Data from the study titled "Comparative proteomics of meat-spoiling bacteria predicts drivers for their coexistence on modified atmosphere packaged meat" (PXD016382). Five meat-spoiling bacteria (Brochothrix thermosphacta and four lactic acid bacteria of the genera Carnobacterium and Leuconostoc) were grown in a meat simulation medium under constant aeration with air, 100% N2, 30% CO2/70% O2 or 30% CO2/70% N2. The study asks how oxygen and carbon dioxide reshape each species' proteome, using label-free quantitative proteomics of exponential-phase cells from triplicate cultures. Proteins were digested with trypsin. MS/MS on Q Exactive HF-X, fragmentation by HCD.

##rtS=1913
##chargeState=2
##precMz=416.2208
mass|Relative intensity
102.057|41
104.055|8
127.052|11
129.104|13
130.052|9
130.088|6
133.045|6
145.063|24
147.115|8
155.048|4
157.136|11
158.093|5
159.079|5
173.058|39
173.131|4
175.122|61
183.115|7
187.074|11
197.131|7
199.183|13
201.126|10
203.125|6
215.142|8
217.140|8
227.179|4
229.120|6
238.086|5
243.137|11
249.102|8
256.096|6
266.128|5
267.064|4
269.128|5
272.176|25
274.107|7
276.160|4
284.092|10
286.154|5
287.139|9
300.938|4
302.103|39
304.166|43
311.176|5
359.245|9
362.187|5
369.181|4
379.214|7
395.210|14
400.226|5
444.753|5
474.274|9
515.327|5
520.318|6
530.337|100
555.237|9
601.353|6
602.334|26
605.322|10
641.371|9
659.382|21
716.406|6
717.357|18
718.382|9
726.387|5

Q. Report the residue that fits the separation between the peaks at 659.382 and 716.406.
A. They sit 57.024 apart, and that matches glycine (G) (residue mass 57.021).

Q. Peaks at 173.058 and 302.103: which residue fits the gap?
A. The separation is 129.045, consistent with glutamate (E) at residue mass 129.043.

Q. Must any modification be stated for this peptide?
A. Negative.

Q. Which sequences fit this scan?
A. DGELIER
Reliability: very high

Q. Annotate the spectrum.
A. y(1) 175.122, y(2) 304.166, y(4) 530.337, y(5) 659.382, y(6) 716.406, b(2) 173.058, b(3) 302.103, y(1)-NH3 158.093, y(2)-H2O 286.154, y(2)-NH3 287.139, y(3)-NH3 400.226, y(5)-H2O 641.371, b(2)-H2O 155.048, b(3)-H2O 284.092, a(2) 145.063, a(3) 274.107, GE-CO internal 159.079, GE internal 187.074, LI-CO internal 199.183, EL-CO internal 215.142, LI internal 227.179, EL internal 243.137, immonium E 102.057

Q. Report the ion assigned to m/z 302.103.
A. What appears at m/z 302.103 is b(3), namely the first 3 residues (DGE), charge 1+.

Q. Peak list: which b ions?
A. b2 and b3.

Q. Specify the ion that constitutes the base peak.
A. At m/z 530.337: y(4), corresponding to the last 4 residues (LIER), charge 1+.

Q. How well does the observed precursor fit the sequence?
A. Taking 416.2140 as the calculated m/z, the error equals +16.4 ppm.